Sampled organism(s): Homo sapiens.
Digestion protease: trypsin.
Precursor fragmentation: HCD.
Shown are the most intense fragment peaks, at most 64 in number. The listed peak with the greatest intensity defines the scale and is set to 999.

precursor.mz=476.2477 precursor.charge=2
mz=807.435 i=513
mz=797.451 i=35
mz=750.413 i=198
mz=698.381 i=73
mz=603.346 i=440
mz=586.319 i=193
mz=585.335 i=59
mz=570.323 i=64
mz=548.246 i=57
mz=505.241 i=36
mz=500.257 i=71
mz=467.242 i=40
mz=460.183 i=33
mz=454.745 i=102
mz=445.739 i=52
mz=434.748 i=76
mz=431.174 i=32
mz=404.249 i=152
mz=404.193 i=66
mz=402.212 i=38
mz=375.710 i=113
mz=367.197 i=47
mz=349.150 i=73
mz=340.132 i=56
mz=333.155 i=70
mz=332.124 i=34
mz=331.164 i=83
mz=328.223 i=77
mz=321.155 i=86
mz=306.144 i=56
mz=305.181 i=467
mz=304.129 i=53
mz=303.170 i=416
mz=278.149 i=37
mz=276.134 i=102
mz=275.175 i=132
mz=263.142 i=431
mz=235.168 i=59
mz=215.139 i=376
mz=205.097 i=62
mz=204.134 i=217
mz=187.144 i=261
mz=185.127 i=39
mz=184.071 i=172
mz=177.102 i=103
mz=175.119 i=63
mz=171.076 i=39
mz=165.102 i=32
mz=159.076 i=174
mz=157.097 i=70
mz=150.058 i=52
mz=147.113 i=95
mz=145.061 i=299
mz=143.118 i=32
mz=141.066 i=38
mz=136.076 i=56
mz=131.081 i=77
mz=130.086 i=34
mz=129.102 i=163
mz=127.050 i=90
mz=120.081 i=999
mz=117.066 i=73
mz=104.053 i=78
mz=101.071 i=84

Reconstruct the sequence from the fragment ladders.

The precursor is at m/z 476.2477, its charge is 2+, and its neutral mass is 950.481 Da.

From the C-terminus, the y series, with water plus one proton (19.018) as its origin:
y1 147.113: +128.095 = K
y2 204.134: +57.021 = G
y3 305.181: +101.047 = T
y4 404.249: +99.068 = V
y6 603.346: +199.097 = perhaps A + Q (order unknown)
y7 750.413: +147.067 = F
y8 807.435: +57.022 = G
Final y -> MH+: 144.05 = perhaps G + S (order unknown)

From a start of one proton (1.007), the b ions read from the N-terminal end:
b ion 145.061: +144.054 = perhaps G + S (order unknown)
b ion 349.150: +204.089 = perhaps F + G (order unknown)
b ion 548.246: +199.096 = perhaps A + Q (order unknown)

Together the steps give <144.054>GF<199.096>VTGK, with each open stretch written as its mass.

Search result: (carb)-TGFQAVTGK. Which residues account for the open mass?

(carb)-T weighs 144.053, for the gap of 144.054.
QA weighs 199.096, for the gap of 199.096.
Peptide mass: 950.482 Da (calculated).

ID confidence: firm
Fragment matches: [(147.113, "y1"), (204.134, "y2"), (305.181, "y3"), (404.249, "y4"), (603.346, "y6"), (750.413, "y7"), (375.710, "y7^2+"), (807.435, "y8"), (145.061, "b1"), (349.150, "b3"), (548.246, "b5"), (129.102, "y1-18"), (130.086, "y1-17"), (585.335, "y6-18"), (586.319, "y6-17"), (367.197, "y7-17^2+"), (184.071, "b2-18"), (460.183, "b4-17"), (117.066, "a1"), (321.155, "a3"), (467.242, "p-18^2+"), (131.081, "int(TG-28)"), (141.066, "int(TG-18)"), (159.076, "int(TG)"), (177.102, "int(GF-28)"), (205.097, "int(GF)"), (276.134, "int(FQ)"), (333.155, "int(GFQ)"), (404.193, "int(GFQA)"), (101.071, "Imm-Q"), (120.081, "Imm-F")]